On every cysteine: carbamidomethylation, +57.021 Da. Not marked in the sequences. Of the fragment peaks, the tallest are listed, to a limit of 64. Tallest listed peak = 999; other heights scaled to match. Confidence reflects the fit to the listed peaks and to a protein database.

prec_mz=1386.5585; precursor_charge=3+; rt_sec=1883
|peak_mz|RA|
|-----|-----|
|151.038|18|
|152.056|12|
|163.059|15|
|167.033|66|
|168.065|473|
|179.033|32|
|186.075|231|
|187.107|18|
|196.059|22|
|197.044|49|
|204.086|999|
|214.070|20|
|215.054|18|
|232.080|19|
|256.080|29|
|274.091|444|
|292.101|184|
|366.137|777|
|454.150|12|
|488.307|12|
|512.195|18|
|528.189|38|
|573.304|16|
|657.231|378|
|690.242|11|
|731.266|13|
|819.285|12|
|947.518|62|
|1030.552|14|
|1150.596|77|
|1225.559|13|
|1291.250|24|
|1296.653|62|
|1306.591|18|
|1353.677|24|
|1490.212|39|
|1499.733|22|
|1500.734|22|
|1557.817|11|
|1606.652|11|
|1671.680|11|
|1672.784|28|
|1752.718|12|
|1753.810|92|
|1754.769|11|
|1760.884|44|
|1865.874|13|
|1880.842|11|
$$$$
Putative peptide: N(HexNAc6Hex6Fuc1NeuAc3)MTLLVEK, probability 0.90
PTMs: an N-glycan of composition HexNAc6Hex6Fuc1NeuAc3 on N1; Molecular formula: C164H273N19O101S; Error: +0.1 ppm; Explained intensity: 84%; Bond coverage: 2 of 7; Order taken from the database: N1-L4, V6-K8
Fragment ions: 488.307 = y4 | 573.304 = b5 | 168.065 = oxonium HexNAc-2H2O | 186.075 = oxonium HexNAc-H2O | 204.086 = oxonium HexNAc | 274.091 = oxonium NeuAc-H2O | 292.101 = oxonium NeuAc | 366.137 = oxonium HexHexNAc | 512.195 = oxonium HexHexNAcFuc | 528.189 = oxonium Hex2HexNAc | 657.231 = oxonium HexHexNAcNeuAc | 947.518 = Y0 | 1150.596 = Y1 | 1296.653 = Y1+Fuc | 1353.677 = Y2 | 1499.733 = Y2+Fuc | 1500.734 = Y2+Fuc 13C

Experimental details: The protein sample was treated with trypsin for digestion. The method of fragmentation was HCD.